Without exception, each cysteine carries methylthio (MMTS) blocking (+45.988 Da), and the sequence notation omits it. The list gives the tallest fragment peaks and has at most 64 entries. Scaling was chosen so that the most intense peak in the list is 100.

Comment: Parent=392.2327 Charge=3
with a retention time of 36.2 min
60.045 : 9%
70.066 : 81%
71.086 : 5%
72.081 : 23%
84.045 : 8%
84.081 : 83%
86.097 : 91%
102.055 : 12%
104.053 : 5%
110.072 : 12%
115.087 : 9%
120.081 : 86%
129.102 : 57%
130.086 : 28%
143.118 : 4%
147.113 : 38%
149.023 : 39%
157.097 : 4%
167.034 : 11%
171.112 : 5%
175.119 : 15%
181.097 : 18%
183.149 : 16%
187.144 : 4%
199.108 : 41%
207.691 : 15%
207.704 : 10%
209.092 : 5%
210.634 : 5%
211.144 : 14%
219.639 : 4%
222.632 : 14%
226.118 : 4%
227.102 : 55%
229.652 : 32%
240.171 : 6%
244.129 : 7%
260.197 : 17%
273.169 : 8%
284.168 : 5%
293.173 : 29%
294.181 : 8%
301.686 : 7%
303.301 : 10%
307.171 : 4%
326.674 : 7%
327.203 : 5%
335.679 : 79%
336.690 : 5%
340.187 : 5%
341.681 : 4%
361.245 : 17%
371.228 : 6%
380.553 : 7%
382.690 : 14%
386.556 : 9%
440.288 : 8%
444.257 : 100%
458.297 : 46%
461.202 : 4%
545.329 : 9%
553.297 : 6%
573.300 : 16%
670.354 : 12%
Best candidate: KKPEFSPTLK (99%)
Molecular formula: C55H91N13O15 | Theoretical neutral mass: 1173.6758 Da | Error: +0.4 ppm | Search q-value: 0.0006 | Taxon: Mus musculus | Measured neutral mass: 1173.676 Da | Order taken from the database: P3-F5
Annotated peaks:
147.113 → y1
260.197 → y2
361.245 → y3
458.297 → y4
229.652 → y4 2+
545.329 → y5
273.169 → y5 2+
129.102 → b2 2+
130.086 → y1-NH3
440.288 → y4-H2O
240.171 → b2-NH3
307.171 → b5-NH3 2+
386.556 → precursor-NH3 3+
171.112 → int PT-CO
181.097 → int PT-H2O
199.108 → int PT
209.092 → int PE-H2O
227.102 → int PE
461.202 → int PEFS
60.045 → immonium S
70.066 → immonium P
84.045 → immonium E-H2O
84.081 → immonium K-NH3
86.097 → immonium L/I
102.055 → immonium E
120.081 → immonium F

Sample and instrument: Organism(s): Mus musculus. Sample details: strain: TSGFP trophoblast stem cell line; material: trophoblast stem cells; genotype: Tbl1x-3xFlag overexpression; treatment: PD0325901; dose: 3 µM; extract: anti-FLAG co-immunoprecipitation of nuclear extract, on-bead digest; method: Q Exactive HF. The protease here was trypsin. Acquired with HCD fragmentation.